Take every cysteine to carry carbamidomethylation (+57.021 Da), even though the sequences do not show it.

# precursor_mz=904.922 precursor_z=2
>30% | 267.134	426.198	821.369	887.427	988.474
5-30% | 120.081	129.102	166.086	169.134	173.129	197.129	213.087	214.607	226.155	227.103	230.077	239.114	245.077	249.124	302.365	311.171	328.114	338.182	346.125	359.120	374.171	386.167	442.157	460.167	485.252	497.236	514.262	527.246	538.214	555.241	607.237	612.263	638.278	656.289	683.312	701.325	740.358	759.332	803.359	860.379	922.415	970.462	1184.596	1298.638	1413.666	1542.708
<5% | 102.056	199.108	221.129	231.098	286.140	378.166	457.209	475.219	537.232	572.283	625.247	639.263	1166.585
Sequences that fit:
  KPSSNPEFTPVNDETF [99%]
Theoretical neutral mass: 1807.8265 Da
Explained intensity: 79%
Residues the ladder does not order: K1-P2, S3-N5, P6-E7, P10-V11
Peak annotations: 988.474 -> b9; 267.134 -> y2; 426.198 -> internal-PVND; 821.369 -> y7; 887.427 -> b8; 1184.596 -> b11; 166.086 -> y1; 359.120 -> internal-NDE; 514.262 -> b5; 555.241 -> internal-PVNDE; 230.077 -> internal-ND; 970.462 -> b9-H2O; 656.289 -> internal-PVNDET; 311.171 -> internal-PVN; 460.167 -> internal-NDET; 740.358 -> b7; 169.134 -> internal-PV-CO; 120.081 -> imm. F; 249.124 -> y2-H2O; 197.129 -> internal-PV; 497.236 -> b5-NH3; 1298.638 -> b12; 245.077 -> internal-DE; 922.415 -> y8; 346.125 -> internal-DET; 607.237 -> y5-H2O; 1542.708 -> b14; 226.155 -> b2; 227.103 -> internal-PE; 803.359 -> y7-H2O; 386.167 -> internal-PSSN; 1413.666 -> b13; 374.171 -> internal-PEF; 612.263 -> internal-PSSNPE; 213.087 -> internal-ET-H2O; 328.114 -> internal-DET-H2O; 199.108 -> internal-TP; 475.219 -> internal-PEFT; 231.098 -> internal-ET; 378.166 -> y3-H2O; 625.247 -> y5; 102.056 -> imm. E; 1166.585 -> b11-H2O

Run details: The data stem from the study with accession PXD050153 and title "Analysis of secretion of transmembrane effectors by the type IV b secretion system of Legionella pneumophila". Origin (species): Legionella pneumophila. The protein sample was treated with trypsin for digestion. Which instrument and fragmentation? Q Exactive and HCD.